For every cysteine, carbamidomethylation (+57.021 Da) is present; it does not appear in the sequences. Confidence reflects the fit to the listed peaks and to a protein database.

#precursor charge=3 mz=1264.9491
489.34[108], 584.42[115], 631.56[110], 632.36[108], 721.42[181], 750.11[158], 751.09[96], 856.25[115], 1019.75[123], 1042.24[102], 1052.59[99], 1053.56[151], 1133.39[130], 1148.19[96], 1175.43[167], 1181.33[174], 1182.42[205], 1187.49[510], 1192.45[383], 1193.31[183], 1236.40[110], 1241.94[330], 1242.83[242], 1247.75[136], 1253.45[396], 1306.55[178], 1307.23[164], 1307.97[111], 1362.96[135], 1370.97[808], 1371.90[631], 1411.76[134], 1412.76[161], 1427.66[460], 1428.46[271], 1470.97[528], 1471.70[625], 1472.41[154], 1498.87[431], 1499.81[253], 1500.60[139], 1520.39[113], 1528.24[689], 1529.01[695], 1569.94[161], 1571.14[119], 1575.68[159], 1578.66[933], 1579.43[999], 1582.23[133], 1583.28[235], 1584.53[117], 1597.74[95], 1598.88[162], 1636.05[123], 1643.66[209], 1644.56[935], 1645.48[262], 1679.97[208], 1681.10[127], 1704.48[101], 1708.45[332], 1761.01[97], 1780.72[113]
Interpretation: SFGSGAMTNSIEEVDVMDVILVSGSNTTETHPVIGAK
ID confidence: fairly high
PTMs: none | Theoretical neutral mass: 3791.8234 Da | Bond coverage: 17 of 36 | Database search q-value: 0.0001 | Stretches of unproven order: S1-A6, D15-M17, D18-I20, G24-T27, T28-T30, P32-K37
Annotated peaks:
b6-18 489.34
y6 584.42
y7 721.42
y15(2+) 750.11
y17(2+) 856.25
y20(2+) 1019.75
b20(2+) 1042.24
y10 1052.59
b11 1053.56
b22(2+) 1148.19
b12 1182.42
y23(2+) 1192.45
y24(2+) 1241.94
y25(2+) 1306.55
y26(2+) 1370.97
y14 1411.76
b28-18(2+) 1412.76
y27(2+) 1427.66
y28(2+) 1470.97
y15 1498.87
y15 iso1 1499.81
y29(2+) 1528.24
y30(2+) 1578.66
y16 1597.74
y31(2+) 1643.66

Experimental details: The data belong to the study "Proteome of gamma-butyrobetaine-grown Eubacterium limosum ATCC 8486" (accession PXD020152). The material is from Eubacterium limosum. Experimental condition: strain: ATCC 8486; genome: CP019962.1; material: cells; treatment: gamma-butyrobetaine as growth substrate; dose: 50 mM; medium: defined anaerobic low salt medium. The proteins had been digested by trypsin. For these measurements the instrument was Orbitrap Fusion. Fragment m/z values are accurate only to about 0.5.